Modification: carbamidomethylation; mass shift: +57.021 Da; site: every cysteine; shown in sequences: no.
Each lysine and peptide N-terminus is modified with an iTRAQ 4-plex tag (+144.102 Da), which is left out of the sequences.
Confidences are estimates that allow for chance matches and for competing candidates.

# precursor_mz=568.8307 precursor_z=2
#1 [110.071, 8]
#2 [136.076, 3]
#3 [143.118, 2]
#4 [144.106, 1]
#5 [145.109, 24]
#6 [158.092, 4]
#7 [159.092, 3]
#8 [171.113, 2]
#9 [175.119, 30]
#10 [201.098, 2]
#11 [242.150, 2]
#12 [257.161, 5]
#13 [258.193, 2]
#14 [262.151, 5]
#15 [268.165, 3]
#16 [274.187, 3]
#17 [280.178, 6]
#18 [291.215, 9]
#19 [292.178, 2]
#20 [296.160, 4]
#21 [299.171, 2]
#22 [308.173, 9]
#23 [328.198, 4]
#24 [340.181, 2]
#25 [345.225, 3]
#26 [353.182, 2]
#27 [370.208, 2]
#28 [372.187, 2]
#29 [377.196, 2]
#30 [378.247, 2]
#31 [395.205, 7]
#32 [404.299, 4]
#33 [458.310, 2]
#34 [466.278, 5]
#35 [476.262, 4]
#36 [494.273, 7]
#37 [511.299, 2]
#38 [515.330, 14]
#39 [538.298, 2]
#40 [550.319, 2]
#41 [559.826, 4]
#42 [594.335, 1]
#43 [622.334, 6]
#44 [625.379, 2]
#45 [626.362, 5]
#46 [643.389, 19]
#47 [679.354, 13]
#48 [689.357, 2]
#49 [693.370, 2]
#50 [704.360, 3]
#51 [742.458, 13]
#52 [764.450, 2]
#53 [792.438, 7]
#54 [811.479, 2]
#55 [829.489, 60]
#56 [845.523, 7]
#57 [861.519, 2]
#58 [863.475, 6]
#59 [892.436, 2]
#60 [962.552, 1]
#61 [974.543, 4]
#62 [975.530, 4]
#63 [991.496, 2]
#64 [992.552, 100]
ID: YSVQGLAVR
Est. probability: 99%
Modified residues: only the fixed ones; Chemical formula: C48[13C]3H85N14[15N]O14; Theoretical neutral mass: 1135.6471 Da; Precursor mass error: -0.3 ppm; Intensity explained: 60%; Cleavages seen: 8 of 8; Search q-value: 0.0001; Organism: Mus musculus; Order not shown by the fragments: none
Annotated peaks: 829.489 [y8], 175.119 [y1], 145.109 [intact tag], 643.389 [y6], 515.330 [y5], 679.354 [b5], 742.458 [y7], 308.173 [b1], 395.205 [b2], 494.273 [b3], 792.438 [b6], 863.475 [b7], 280.178 [a1], 622.334 [b4], 626.362 [y6-NH3], 257.161 [y2-NH3], 466.278 [a3], 158.092 [y1-NH3], 559.826 [p-H2O++], 328.198 [y3-NH3], 476.262 [b3-H2O], 345.225 [y3], 136.076 [immonium Y], 274.187 [y2], 377.196 [b2-H2O], 242.150 [GLA internal], 299.171 [QGL internal], 171.113 [GL internal], 143.118 [GL-CO internal], 372.187 [SVQG internal], 458.310 [y4], 811.479 [y8-H2O], 370.208 [QGLA internal], 962.552 [b8], 594.335 [a4]

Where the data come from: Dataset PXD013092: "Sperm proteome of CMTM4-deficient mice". Taxon: Mus musculus. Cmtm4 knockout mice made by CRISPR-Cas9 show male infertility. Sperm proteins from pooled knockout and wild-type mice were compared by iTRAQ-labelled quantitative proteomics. Sample details: material: sperm; itraq mix: Cmtm4 knockout and wild type. Proteolysis: trypsin. Spectra from Q Exactive.